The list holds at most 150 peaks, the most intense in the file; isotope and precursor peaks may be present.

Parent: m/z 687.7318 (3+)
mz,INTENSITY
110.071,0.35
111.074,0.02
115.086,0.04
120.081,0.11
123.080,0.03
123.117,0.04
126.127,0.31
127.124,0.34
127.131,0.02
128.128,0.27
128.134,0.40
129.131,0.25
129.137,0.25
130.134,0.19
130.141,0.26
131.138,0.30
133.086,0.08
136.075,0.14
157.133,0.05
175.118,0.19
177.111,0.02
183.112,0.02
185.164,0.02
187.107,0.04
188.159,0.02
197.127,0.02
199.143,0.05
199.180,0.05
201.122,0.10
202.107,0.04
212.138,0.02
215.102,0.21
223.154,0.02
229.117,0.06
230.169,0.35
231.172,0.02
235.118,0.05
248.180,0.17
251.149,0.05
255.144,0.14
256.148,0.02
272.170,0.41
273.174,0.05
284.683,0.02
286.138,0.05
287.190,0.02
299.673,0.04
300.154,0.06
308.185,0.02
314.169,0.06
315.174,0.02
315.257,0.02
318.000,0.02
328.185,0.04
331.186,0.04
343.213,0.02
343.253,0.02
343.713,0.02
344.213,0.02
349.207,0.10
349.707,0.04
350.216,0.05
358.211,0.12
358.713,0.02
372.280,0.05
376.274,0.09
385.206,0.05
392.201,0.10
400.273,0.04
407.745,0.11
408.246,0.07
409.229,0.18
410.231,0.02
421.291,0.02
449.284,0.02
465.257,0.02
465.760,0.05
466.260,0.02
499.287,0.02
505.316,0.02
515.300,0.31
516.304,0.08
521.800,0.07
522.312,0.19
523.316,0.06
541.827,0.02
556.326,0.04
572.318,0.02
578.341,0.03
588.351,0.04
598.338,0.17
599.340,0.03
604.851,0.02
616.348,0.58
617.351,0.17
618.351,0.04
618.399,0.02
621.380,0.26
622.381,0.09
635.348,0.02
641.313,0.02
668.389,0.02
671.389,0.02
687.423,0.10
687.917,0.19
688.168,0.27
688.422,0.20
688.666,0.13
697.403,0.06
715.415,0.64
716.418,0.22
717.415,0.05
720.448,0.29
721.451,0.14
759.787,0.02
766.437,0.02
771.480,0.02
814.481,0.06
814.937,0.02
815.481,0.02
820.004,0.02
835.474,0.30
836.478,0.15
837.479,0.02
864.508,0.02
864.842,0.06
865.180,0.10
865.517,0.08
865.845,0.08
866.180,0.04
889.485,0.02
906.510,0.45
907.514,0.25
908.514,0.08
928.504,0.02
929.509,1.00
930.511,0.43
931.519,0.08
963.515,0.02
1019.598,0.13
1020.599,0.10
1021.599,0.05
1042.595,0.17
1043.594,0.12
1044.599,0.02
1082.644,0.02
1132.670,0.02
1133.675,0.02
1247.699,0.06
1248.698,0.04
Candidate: (+229.16)-GLDTVVDLLADVVLHPR (confident)
Chemical formula: C90[13C]4H158N23[15N]O27; Explained intensity: 79%; Cleavages seen: 16 of 16; Protein's organism: Mus musculus; Neutral mass: 2060.174 Da
Annotated peaks: {"175.118": "y1", "272.170": "y2", "409.229": "y3", "522.312": "y4", "621.380": "y5", "720.448": "y6", "835.474": "y7", "906.510": "y8", "1019.598": "y9", "1132.670": "y10", "1247.699": "y11", "516.304": "y14³⁺", "287.190": "b1", "400.273": "b2", "515.300": "b3", "616.348": "b4", "715.415": "b5", "814.481": "b6", "929.509": "b7", "1042.595": "b8", "255.144": "y2-NH3", "392.201": "y3-NH3", "889.485": "y8-NH3", "598.338": "b4-H2O", "697.403": "b5-H2O", "372.280": "a2", "588.351": "a4", "687.423": "a5", "183.112": "TV-H2O internal", "187.107": "VD-CO internal", "199.143": "VV internal", "201.122": "TV internal", "215.102": "VD internal", "223.154": "LH-CO internal", "229.117": "LD internal", "235.118": "HP internal", "251.149": "LH internal", "286.138": "ADV internal", "300.154": "LAD internal", "314.169": "VVD internal", "328.185": "VDL internal", "350.216": "VLH internal", "385.206": "ADVV internal", "449.284": "VVLH internal", "110.071": "imm H", "230.169": "intact tag", "126.127": "reporter ion", "127.124": "reporter ion", "127.131": "reporter ion", "128.128": "reporter ion", "128.134": "reporter ion", "129.131": "reporter ion", "129.137": "reporter ion", "130.134": "reporter ion", "130.141": "reporter ion", "131.138": "reporter ion", "111.074": "imm H M+1", "231.172": "intact tag M+1", "256.148": "y2-NH3 M+1", "273.174": "y2 M+1", "315.174": "VVD internal M+1", "410.231": "y3 M+1", "523.316": "y4 M+1", "599.340": "b4-H2O M+1", "617.351": "b4 M+1", "618.351": "b4 M+2", "622.381": "y5 M+1", "716.418": "b5 M+1", "721.451": "y6 M+1", "815.481": "b6 M+1", "836.478": "y7 M+1", "837.479": "y7 M+2", "907.514": "y8 M+1", "908.514": "y8 M+2", "930.511": "b7 M+1", "931.519": "b7 M+2", "1020.599": "y9 M+1", "1021.599": "y9 M+2", "1043.594": "b8 M+1", "1044.599": "b8 M+2", "1133.675": "y10 M+1", "1248.698": "y11 M+1"}

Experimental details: The sample comes from Mus musculus. Conditions of this sample: material: CD4+ T cell blasts; extract: streptavidin affinity purification; mixed: p110δ-AviTag vs control pull-down, unstimulated vs TCR-stimulated. Digest: trypsin. Acquisition: HCD on Q Exactive Plus.